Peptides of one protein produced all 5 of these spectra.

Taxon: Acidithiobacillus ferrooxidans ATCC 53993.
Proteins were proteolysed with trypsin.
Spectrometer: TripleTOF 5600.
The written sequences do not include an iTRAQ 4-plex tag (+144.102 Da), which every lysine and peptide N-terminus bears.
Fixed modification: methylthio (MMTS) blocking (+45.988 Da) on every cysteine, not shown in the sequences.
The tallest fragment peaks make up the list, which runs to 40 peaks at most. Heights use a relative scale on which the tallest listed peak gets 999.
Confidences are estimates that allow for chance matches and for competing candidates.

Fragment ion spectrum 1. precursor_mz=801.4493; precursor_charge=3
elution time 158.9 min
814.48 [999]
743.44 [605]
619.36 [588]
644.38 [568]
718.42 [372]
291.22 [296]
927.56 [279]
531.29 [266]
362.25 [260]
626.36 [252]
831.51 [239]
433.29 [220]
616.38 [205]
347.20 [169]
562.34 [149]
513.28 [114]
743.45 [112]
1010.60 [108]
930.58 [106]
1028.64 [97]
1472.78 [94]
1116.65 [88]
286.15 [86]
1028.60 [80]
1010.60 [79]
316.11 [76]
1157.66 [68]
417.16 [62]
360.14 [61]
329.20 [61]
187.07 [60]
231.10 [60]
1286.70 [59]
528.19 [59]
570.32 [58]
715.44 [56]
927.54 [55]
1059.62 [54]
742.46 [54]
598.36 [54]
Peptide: TTPSIVAITEEGEVLVGEAAK
Certainty: firm, 99%
Fragment matches:
291.22	y1 +K
362.25	y2 +A
433.29	y3 +A
562.34	y4 +E
619.36	y5 +G
718.42	y6 +V
831.51	y7 +L
930.58	y8 +V
1059.62	y9 +E
1116.65	y10 +G
347.20	b2 +TT
531.29	b4 +PS
644.38	b5 +I
743.44	b6 +V
814.48	b7 +A
927.56	b8 +I
1028.60	b9 +T
1157.66	b10 +E
1286.70	b11 +E
1472.78	b13 +GE
329.20	b2-H2O
513.28	b4-H2O
626.36	b5-H2O
1010.60	b9-H2O
616.38	a5
231.10	int(TE)
316.11	int(EEG)
360.14	int(TEE)

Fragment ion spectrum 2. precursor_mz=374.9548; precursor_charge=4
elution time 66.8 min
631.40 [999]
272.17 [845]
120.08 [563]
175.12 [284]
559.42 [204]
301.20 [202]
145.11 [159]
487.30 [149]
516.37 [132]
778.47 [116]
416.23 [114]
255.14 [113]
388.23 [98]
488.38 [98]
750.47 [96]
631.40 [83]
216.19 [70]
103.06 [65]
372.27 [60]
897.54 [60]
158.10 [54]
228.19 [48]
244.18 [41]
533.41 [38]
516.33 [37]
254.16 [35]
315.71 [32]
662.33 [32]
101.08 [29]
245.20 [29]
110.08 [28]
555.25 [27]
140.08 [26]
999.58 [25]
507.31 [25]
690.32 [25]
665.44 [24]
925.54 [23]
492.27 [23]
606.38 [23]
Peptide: VKDFFGQDPR
Certainty: firm, 99%
Fragment matches:
175.12	y1 +R
272.17	y2 +P
516.37	b2 +VK
631.40	b3 +D
778.47	b4 +F
925.54	b5 +F
254.16	y2-H2O
255.14	y2-NH3
555.25	y5-NH3
216.19	a1
488.38	a2
750.47	a4
897.54	a5
120.08	Imm-F

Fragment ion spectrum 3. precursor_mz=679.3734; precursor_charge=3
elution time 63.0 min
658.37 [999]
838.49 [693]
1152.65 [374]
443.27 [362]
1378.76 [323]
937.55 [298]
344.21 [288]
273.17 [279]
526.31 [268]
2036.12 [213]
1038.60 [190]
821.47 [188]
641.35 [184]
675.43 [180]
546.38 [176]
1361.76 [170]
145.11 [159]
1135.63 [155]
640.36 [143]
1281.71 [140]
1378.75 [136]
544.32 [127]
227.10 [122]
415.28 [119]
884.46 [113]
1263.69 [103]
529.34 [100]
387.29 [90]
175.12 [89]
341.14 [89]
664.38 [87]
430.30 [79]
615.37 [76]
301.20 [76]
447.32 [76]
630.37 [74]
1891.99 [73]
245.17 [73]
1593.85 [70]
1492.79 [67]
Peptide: QAVTNPENTVYEVKR
Certainty: firm, 99%
Fragment matches:
175.12	y1 +R
447.32	y2 +K
546.38	y3 +V
675.43	y4 +E
838.49	y5 +Y
937.55	y6 +V
1038.60	y7 +T
1152.65	y8 +N
1281.71	y9 +E
641.35	y9++
1378.75	y10 +P
1492.79	y11 +N
1593.85	y12 +T
273.17	b1 +Q
344.21	b2 +A
443.27	b3 +V
544.32	b4 +T
658.37	b5 +N
884.46	b7 +PE
821.47	y5-NH3
1135.63	y8-NH3
1263.69	y9-H2O
526.31	b4-H2O
640.36	b5-H2O
245.17	a1
415.28	a3
630.37	a5
227.10	int(PE)
341.14	int(NPE)
664.38	int(YEVK)
145.11	cleaved tag

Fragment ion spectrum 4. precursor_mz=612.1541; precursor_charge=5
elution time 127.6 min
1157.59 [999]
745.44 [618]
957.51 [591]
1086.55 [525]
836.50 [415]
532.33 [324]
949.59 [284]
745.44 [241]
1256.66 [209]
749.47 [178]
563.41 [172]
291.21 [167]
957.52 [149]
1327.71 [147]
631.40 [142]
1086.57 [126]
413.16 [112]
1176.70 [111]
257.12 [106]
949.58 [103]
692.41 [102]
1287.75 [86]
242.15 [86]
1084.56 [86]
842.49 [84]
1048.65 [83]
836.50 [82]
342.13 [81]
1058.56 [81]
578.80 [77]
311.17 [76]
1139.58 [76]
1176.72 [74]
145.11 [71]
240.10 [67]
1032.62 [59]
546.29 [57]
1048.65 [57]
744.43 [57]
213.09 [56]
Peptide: KDVNPDEAVAIGAAIQGAVLSGEKK
Certainty: firm, 99%
Fragment matches:
291.21	y1 +K
563.41	y2 +K
749.47	y4 +GE
836.50	y5 +S
949.59	y6 +L
1048.65	y7 +V
1176.72	y9 +GA
532.33	b2 +KD
631.40	b3 +V
745.44	b4 +N
842.49	b5 +P
957.52	b6 +D
1086.57	b7 +E
1157.59	b8 +A
1256.66	b9 +V
1327.71	b10 +A
1287.75	y10-NH3
1139.58	b8-H2O
1058.56	a7
213.09	int(PD)
242.15	int(IQ)
257.12	int(QGA)
311.17	int(VNP)
342.13	int(PDE)
413.16	int(PDEA)
546.29	int(SGEK)
145.11	cleaved tag

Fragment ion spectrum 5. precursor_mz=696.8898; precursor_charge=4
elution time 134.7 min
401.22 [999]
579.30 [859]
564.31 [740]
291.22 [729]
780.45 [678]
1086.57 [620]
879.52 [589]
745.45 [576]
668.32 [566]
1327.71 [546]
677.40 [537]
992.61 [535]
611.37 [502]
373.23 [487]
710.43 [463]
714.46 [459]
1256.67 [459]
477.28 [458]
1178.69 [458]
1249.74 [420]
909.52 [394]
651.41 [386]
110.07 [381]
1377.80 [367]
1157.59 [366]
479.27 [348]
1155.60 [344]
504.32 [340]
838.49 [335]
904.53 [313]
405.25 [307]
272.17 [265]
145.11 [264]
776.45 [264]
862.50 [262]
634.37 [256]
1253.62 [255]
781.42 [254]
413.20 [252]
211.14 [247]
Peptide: KDVNPDEAVAIGAAIQGAVLSGEK
Certainty: firm, 99%
Fragment matches:
291.22	y1 +K
477.28	y3 +GE
564.31	y4 +S
677.40	y5 +L
776.45	y6 +V
904.53	y8 +GA
745.45	b4
373.23	b4++
479.27	b6++ +PD
1086.57	b7 +E
1157.59	b8 +A
579.30	b8++
1256.67	b9 +V
1327.71	b10 +A
145.11	cleaved tag
Another precursor seems to contribute: AGQPLVQAWIVEFGKR [z=3] - b3 401.22, b5 611.37, y4 651.41, b6 710.43, y5 780.45, b7 838.49, y6 879.52, b8 909.52

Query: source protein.
Chaperone protein DnaK (dnaK, B5ENA3).

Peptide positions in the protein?
TTPSIVAITEEGEVLVGEAAK (35-55), QAVTNPENTVYEVKR (57-71), VKDFFGQDPR (353-362), KDVNPDEAVAIGAAIQGAVLSGEK (363-386), KDVNPDEAVAIGAAIQGAVLSGEKK (363-387).

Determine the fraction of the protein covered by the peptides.
Sequence coverage is 11% (71 of 634 residues).